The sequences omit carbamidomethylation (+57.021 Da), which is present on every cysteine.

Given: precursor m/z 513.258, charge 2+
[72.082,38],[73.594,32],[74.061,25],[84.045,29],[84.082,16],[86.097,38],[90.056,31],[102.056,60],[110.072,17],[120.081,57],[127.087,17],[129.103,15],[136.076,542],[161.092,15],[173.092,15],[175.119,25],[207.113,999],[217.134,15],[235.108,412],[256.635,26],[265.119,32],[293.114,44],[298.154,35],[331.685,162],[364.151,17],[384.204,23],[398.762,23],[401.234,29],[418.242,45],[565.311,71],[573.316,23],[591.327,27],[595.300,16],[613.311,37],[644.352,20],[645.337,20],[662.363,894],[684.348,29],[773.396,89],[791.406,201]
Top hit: AYEPFRTAA (99%)
Mods: none
Formula: C47H68N12O14
Monoisotopic mass: 1024.4978 Da
Taxon: Candidatus Nitrospira
Observed mass: 1024.501 Da
Order taken from the database: A1-Y2, R6-T7
Peak annotations:
ion	m/z
imm(T)	74.061
imm(E-H2O)	84.045
y1	90.056
imm(E)	102.056
imm(F)	120.081
imm(Y)	136.076
y2	161.092
internal TA	173.092
a2	207.113
b2	235.108
internal YE-CO	265.119
internal YE	293.114
y6++	331.685
b3	364.151
y4	418.242
y5	565.311
internal PFRTA	573.316
y6-H2O	644.352
y6-NH3	645.337
y6	662.363
y7-H2O	773.396
y7	791.406

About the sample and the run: Material from Candidatus Nitrospira inopinata was analysed. Enzyme used for proteolysis: trypsin. The peptide ions were fragmented by HCD; the mass spectrometer was Q Exactive HF.